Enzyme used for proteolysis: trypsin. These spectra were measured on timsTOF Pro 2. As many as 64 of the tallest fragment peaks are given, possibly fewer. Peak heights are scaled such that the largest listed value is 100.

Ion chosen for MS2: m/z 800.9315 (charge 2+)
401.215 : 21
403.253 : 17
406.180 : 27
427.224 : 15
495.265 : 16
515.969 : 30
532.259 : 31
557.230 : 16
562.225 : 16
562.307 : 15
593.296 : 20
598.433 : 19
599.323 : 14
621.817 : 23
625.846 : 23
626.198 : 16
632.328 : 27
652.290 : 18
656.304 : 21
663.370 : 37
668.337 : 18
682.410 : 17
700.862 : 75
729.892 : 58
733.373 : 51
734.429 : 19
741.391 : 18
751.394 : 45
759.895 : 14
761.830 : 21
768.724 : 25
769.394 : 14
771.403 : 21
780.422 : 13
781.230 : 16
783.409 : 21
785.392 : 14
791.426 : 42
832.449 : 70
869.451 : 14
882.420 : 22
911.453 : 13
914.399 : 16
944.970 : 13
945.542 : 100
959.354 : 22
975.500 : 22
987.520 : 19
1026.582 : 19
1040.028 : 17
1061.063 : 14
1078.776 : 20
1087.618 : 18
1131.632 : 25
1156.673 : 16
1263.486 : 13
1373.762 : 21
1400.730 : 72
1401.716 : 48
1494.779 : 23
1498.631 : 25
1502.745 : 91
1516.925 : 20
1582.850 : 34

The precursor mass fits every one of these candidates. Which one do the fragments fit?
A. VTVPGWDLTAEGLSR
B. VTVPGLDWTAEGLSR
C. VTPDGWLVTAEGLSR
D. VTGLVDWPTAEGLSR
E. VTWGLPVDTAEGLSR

Candidate C. The counts of b and y ions that match are 5 for A, 5 for B, 10 for C, 6 for D and 5 for E.

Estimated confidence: 90%
Identified fragments: 632.328 is y6+, 733.373 is y7+, 832.449 is y8+, 945.542 is y9+, 1131.632 is y10+, 1400.730 is y13+, 700.862 is y13++, 751.394 is y14++, 656.304 is b6+, 769.394 is b7+, 741.391 is a7+